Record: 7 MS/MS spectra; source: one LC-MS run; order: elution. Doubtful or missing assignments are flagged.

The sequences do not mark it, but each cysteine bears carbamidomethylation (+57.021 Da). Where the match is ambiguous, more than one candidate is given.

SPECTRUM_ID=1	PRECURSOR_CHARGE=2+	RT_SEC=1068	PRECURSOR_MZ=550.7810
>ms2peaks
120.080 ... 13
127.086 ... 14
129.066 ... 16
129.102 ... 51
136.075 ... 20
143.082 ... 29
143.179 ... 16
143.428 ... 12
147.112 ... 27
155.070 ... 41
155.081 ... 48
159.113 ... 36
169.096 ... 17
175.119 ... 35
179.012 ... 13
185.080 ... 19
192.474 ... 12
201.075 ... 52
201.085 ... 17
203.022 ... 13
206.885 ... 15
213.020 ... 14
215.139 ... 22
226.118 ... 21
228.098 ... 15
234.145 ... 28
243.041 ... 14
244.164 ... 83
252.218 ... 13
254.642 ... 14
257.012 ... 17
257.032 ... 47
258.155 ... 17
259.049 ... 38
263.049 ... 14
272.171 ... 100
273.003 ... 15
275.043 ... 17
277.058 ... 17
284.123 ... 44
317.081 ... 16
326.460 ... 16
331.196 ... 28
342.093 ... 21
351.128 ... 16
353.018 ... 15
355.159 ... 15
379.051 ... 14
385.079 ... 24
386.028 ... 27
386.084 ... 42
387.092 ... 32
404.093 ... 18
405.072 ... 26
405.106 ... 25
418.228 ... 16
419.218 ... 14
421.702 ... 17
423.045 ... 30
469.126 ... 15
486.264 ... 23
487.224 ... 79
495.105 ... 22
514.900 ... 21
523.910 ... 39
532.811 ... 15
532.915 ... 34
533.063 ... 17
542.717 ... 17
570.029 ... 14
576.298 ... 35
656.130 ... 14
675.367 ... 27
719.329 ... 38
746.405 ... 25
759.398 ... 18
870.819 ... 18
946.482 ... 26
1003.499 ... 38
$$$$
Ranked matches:
1. PGEAAVASSPSK	99%
Calculated mass: 1099.5510 Da; Precursor mass error: -3.2 ppm; Share of listed intensity explained: 21%; Source protein: Myristoylated alanine-rich C-kinase substrate (MARCKS, P29966)
Peak identities: 127.086 = a(2); 129.102 = y(1)-H2O; 147.112 = y(1); 155.081 = b(2); 234.145 = y(2); 284.123 = b(3); 331.196 = y(3); 355.159 = b(4); 418.228 = y(4); 576.298 = y(6); 675.367 = y(7); 746.405 = y(8); 946.482 = y(10); 1003.499 = y(11)

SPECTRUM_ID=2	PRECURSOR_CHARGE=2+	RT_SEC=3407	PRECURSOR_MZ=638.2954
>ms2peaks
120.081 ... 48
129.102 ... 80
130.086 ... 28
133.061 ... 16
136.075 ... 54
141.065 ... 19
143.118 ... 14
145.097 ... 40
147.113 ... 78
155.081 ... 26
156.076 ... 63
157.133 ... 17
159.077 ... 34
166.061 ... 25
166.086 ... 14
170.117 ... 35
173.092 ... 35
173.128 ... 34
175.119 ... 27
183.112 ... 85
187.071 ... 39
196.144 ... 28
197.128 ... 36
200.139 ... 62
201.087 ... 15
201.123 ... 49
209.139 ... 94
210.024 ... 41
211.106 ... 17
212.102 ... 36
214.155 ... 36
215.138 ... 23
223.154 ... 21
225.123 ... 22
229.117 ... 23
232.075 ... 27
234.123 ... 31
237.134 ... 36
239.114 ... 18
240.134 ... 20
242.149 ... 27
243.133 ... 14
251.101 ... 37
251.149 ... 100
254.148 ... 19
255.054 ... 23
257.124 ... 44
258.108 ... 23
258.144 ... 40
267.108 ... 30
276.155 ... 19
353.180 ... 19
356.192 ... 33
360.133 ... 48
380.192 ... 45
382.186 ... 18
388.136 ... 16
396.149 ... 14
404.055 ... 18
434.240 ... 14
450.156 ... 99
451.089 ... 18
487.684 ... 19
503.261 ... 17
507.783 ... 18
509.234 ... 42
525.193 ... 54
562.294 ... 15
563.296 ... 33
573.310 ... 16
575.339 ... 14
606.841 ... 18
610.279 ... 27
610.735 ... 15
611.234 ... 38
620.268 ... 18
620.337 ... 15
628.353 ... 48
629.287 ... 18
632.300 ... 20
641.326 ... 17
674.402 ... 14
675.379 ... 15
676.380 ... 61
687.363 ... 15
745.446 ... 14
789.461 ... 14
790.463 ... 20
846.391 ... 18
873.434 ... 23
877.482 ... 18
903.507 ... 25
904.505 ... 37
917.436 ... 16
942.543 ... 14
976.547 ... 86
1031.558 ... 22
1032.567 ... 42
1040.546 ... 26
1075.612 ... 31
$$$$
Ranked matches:
1. ATGEADVEFVTH	90%
Calculated mass: 1274.5779 Da; Precursor mass error: -1.3 ppm; Share of listed intensity explained: 14%; Source protein: Heterogeneous nuclear ribonucleoprotein H3 (HNRNPH3, P31942)
Peak identities: 120.081 = imm. F; 145.097 = a(2); 155.081 = b(2)-H2O; 156.076 = y(1); 173.092 = b(2); 212.102 = b(3)-H2O; 239.114 = y(2)-H2O; 257.124 = y(2); 356.192 = y(3); 503.261 = y(4); 629.287 = precursor-H2O 2+; 632.300 = y(5); 846.391 = y(7); 917.436 = y(8)

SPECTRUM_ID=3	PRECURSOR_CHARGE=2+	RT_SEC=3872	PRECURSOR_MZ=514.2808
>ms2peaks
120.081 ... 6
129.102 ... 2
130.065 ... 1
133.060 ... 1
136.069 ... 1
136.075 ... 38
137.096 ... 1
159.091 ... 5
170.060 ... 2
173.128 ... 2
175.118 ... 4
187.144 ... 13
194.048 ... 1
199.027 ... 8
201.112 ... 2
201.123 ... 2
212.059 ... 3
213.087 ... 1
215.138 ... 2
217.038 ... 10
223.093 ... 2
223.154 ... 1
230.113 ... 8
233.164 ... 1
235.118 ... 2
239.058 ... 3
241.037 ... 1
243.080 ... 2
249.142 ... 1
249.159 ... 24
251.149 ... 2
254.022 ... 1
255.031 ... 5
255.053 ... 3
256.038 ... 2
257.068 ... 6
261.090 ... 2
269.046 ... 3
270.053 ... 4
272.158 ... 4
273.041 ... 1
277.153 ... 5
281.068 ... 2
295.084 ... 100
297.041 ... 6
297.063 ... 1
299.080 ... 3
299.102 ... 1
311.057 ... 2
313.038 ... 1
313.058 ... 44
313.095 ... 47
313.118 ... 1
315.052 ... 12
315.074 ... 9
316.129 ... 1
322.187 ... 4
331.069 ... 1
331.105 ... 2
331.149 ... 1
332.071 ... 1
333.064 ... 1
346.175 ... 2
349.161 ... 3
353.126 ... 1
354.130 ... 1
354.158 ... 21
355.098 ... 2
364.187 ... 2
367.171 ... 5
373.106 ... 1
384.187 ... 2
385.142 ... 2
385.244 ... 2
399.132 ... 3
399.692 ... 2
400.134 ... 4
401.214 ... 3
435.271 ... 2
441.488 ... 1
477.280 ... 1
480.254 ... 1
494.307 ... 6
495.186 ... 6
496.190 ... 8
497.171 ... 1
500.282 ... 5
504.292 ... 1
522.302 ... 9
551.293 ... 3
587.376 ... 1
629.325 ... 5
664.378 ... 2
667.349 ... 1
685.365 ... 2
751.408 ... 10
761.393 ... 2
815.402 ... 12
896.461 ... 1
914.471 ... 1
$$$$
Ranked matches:
1. LYSLALHPN	98%
Calculated mass: 1026.5498 Da; Precursor mass error: -2.7 ppm; Share of listed intensity explained: 19%; Source protein: DNA-dependent protein kinase catalytic subunit (PRKDC, P78527)
Peak identities: 133.060 = y(1); 136.075 = imm. Y; 213.087 = y(2)-NH3; 230.113 = y(2); 249.159 = a(2); 277.153 = b(2); 346.175 = b(3)-H2O; 349.161 = y(3)-H2O; 364.187 = b(3); 367.171 = y(3); 480.254 = y(4); 551.293 = y(5); 664.378 = y(6); 751.408 = y(7); 896.461 = y(8)-H2O; 914.471 = y(8)

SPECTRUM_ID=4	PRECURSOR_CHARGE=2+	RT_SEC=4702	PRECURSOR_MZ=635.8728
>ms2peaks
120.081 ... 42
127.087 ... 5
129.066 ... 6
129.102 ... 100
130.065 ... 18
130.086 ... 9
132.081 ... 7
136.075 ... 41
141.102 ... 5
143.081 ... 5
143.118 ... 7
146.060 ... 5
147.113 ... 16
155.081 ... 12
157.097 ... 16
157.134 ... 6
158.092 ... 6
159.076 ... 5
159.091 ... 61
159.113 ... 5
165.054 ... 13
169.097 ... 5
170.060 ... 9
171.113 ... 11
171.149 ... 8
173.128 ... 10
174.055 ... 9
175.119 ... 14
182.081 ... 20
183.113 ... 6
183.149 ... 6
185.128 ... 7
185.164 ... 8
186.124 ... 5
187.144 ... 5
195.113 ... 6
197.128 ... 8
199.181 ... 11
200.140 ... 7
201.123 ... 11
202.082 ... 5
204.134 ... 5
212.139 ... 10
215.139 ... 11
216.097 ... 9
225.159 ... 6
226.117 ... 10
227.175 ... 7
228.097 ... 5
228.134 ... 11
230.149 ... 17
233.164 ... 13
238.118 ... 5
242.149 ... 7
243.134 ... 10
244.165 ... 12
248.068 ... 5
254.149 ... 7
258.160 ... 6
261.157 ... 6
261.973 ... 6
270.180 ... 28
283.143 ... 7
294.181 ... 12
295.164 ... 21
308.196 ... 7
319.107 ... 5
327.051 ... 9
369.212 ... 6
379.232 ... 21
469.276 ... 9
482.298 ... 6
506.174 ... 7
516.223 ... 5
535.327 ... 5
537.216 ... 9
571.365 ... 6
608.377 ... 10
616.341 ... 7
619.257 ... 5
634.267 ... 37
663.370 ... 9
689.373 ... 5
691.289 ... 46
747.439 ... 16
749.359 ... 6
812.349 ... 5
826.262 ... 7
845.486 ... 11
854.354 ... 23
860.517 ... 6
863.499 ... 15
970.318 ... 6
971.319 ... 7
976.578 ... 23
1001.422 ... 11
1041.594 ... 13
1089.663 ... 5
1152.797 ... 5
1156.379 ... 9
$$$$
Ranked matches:
1. TKPPLAPGTILY	70%
Peak identities: 136.075 = imm. Y; 182.081 = y(1); 212.139 = b(2)-H2O; 230.149 = b(2); 295.164 = y(2); 608.377 = b(6); 663.370 = y(6); 845.486 = b(9)-H2O; 863.499 = b(9); 976.578 = b(10); 1041.594 = y(10); 1089.663 = b(11)

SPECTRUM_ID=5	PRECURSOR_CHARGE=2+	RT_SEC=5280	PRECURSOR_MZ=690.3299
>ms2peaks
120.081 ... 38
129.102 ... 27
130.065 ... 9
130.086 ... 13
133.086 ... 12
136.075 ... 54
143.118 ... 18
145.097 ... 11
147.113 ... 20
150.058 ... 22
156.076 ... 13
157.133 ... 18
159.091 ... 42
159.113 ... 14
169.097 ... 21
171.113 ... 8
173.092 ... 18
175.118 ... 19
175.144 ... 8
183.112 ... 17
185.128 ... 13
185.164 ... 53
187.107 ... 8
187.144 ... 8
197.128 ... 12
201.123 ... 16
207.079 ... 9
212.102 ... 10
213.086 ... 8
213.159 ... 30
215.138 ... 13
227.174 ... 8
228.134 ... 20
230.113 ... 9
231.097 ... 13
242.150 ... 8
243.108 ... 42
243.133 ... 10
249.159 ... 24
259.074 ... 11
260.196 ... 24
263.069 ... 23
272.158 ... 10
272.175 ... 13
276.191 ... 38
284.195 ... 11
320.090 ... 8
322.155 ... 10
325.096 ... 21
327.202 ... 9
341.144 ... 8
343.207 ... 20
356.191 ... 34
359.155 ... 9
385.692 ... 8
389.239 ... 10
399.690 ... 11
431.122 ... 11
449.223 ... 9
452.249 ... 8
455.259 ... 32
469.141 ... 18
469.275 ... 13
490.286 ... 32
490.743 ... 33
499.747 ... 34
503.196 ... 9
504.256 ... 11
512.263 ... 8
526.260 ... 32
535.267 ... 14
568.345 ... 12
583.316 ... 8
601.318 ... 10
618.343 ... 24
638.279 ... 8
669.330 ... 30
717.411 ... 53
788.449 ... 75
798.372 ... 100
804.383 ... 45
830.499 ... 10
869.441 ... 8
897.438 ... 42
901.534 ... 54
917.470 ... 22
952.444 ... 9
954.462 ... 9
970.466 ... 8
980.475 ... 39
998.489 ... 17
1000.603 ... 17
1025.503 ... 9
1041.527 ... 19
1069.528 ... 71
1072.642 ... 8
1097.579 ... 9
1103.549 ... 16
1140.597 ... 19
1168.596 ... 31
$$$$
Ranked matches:
1. VINQILTEM(ox)DGM	80%
Peak identities: 150.058 = y(1); 185.164 = a(2); 207.079 = y(2); 213.159 = b(2); 327.202 = b(3); 455.259 = b(4); 469.141 = y(4); 568.345 = b(5); 1041.527 = b(9)-NH3

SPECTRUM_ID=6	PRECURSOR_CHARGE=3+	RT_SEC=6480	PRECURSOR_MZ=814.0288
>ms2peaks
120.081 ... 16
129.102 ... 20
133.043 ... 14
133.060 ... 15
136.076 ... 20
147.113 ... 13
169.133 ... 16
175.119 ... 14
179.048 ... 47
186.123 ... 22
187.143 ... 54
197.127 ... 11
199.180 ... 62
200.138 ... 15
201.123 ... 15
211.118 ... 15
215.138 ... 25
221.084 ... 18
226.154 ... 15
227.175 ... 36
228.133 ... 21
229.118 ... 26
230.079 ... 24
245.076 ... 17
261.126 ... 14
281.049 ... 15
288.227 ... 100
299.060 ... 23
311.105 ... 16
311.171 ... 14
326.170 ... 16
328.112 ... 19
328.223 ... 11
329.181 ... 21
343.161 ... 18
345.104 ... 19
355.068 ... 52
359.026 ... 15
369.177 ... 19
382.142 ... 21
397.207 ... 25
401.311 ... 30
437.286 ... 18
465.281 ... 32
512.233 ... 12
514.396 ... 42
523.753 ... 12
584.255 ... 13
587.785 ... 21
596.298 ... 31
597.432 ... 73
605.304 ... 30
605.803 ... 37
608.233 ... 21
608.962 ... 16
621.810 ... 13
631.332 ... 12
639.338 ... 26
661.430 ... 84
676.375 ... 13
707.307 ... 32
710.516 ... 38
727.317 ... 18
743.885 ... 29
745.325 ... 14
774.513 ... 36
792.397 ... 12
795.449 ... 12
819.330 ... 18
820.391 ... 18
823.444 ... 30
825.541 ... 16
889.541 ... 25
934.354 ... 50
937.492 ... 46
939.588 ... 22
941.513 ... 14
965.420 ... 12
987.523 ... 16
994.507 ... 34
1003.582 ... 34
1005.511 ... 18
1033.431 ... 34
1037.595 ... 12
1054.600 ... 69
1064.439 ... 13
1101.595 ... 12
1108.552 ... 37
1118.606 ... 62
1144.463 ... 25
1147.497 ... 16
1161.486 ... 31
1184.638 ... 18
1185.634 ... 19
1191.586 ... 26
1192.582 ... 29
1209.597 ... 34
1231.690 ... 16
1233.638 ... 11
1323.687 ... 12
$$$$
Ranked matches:
1. YM(ox)APEVLDETIQVDCFDSYK isolated at M+1	90%
Calculated mass: 2438.0658 Da; Share of listed intensity explained: 16%; Source protein: Activin receptor type-1 (ACVR1, Q04771)
Peak identities: 120.081 = imm. F; 129.102 = y(1)-H2O; 133.043 = imm. C(cam); 136.076 = imm. Y; 147.113 = y(1); 311.105 = b(2); 382.142 = b(3); 397.207 = y(3); 512.233 = y(4); 608.233 = b(5); 707.307 = b(6); 792.397 = a(7); 819.330 = y(6); 820.391 = b(7); 934.354 = y(7); 1033.431 = y(8); 1144.463 = y(9)-NH3; 1147.497 = b(10)-H2O; 1161.486 = y(9)

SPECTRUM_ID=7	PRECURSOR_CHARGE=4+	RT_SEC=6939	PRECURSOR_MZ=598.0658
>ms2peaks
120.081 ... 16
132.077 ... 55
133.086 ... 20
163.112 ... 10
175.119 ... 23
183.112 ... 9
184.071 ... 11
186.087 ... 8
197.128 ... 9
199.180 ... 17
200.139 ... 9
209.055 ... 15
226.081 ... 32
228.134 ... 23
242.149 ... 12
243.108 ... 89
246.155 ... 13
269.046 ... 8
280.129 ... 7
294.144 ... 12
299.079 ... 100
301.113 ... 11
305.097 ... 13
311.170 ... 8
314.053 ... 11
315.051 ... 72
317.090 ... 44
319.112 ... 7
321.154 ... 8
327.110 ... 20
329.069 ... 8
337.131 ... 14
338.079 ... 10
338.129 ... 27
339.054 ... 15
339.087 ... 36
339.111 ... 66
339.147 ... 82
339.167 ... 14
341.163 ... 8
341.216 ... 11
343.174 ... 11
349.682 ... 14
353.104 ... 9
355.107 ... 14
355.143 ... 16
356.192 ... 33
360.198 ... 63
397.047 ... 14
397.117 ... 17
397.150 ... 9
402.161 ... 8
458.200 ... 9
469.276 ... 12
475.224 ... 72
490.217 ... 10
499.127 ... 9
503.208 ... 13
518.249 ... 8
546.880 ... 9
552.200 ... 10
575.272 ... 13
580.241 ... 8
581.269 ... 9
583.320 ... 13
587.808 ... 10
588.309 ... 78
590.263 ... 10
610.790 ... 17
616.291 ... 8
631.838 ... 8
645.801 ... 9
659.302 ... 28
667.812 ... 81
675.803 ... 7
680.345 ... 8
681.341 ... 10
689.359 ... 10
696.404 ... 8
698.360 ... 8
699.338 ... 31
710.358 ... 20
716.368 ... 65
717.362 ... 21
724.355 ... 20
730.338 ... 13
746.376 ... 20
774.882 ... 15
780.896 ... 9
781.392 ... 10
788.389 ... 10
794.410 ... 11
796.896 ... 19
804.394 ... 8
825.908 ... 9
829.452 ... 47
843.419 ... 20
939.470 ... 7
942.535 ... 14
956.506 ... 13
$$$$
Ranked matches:
1. NQILNLTTDNANILLQIDNAR + a sodium ion in place of a proton (+21.982 Da) (site open)	90%
Source protein: Keratin, type I cytoskeletal 10 (KRT10, P13645)
Peak identities: 175.119 = y(1); 226.081 = b(2)-NH3; 243.108 = b(2); 246.155 = y(2); 301.113 = int. DNA; 339.167 = b(3)-NH3; 341.216 = int. ILN; 343.174 = y(3)-NH3; 349.682 = y(6)-H2O 2+; 353.104 = int. TD(na)N; 356.192 = b(3); 360.198 = y(3); 458.200 = y(4)-NH3; 469.276 = b(4); 475.224 = y(4); 583.320 = b(5); 588.309 = y(5); 696.404 = b(6); 698.360 = y(6)-H2O; 699.338 = y(6)-NH3; 716.368 = y(6); 746.376 = y(13) 2+; 788.389 = y(14)-NH3 2+; 796.896 = y(14) 2+; 829.452 = y(7); 942.535 = y(8)

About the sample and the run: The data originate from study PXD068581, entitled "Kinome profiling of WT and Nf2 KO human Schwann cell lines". Sampled organism(s): Homo sapiens. Conditions of this sample: strain: hTERT ipn02.3 2lambda Schwann cell line; material: cultured Schwann cells; genotype: NF2 knockout; clone: NF2 knockout clone 3; medium: DMEM with 10% fetal bovine serum; extract: multiplexed kinase inhibitor bead (MIB) enrichment. Proteins were proteolysed with trypsin. Measured on Q Exactive HF (HCD).